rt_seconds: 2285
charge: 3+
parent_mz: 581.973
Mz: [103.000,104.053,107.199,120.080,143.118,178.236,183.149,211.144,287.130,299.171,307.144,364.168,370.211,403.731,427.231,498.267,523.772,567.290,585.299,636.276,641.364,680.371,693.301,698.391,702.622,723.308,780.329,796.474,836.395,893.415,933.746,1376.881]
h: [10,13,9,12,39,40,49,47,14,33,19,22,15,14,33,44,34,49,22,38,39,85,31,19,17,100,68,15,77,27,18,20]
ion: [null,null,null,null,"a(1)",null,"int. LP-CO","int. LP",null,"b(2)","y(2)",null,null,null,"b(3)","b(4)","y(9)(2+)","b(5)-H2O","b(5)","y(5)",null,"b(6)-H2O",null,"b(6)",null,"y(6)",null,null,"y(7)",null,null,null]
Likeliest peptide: [Carbamidomethyl]-LQQASLPLLSNTNC[Carbamidomethyl]K
Probability: 0.75
Precursor neutral mass: 1742.897 Da

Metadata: The sample: material: chymotrypsinogen protein. Proteolysis: trypsin. Fragmentation technique: HCD.